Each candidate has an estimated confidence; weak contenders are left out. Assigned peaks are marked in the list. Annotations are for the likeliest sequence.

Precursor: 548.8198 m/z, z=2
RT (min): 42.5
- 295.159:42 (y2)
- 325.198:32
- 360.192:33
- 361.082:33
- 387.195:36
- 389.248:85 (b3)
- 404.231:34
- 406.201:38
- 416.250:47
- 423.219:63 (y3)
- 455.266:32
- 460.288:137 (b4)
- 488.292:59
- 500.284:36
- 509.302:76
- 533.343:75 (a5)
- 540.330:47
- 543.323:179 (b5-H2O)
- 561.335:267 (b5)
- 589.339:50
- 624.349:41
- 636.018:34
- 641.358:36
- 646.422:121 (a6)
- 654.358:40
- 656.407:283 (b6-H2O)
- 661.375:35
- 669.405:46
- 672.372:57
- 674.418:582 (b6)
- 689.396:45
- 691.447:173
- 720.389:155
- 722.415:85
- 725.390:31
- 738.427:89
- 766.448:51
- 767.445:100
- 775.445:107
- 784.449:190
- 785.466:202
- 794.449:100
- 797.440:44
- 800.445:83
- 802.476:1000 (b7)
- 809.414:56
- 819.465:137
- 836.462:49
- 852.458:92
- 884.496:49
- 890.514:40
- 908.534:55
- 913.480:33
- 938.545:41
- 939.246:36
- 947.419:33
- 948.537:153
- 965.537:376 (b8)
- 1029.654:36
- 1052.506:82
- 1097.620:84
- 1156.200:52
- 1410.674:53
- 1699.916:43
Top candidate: KFIATLQYI - secure
Theoretical neutral mass: 1095.6328 Da
Intensity explained: 48%
Cleavages seen: 6 of 8
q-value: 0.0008
Organism: Homo sapiens
Precursor neutral mass: 1095.625 Da

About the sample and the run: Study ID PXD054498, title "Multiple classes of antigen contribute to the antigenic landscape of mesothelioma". Sample: Homo sapiens. Experimental condition: material: pleural effusion cells; clinical group: epithelioid malignant pleural mesothelioma; extract: HLA class I peptides (W6/32 immunoprecipitation). There was no protease digestion in this experiment. The experiment used Bruker Daltonics timsTOF series as its mass spectrometer.